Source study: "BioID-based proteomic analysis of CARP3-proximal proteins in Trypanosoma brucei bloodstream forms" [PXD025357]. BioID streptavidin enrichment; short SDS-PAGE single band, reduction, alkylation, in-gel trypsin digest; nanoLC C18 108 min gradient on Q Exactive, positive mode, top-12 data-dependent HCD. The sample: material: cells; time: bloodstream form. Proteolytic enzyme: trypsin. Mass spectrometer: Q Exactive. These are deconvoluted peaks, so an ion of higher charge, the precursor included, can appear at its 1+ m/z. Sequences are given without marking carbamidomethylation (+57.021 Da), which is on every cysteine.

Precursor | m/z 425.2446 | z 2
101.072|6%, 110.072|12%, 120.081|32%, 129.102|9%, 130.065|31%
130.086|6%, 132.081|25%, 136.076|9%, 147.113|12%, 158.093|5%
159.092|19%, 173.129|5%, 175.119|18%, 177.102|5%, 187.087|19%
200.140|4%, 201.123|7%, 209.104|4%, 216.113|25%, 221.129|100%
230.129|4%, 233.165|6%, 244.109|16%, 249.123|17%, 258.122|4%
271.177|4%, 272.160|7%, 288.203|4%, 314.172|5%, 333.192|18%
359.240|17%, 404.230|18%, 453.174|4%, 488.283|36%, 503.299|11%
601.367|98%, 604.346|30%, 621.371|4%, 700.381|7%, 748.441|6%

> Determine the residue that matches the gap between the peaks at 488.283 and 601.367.
The gap amounts to 113.084; the matching residue is leucine or isoleucine (L/I) at residue mass 113.084.

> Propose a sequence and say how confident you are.
TFLEALR
Estimated confidence: very high, 99%

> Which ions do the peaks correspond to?
m/z 221.129: a2
m/z 601.367: y5
m/z 488.283: y4
m/z 120.081: imm(F)
m/z 175.119: y1
m/z 249.123: b2
m/z 359.240: y3
m/z 748.441: y6
m/z 314.172: LEA internal
m/z 158.093: y1-NH3
m/z 288.203: y2
m/z 271.177: y2-NH3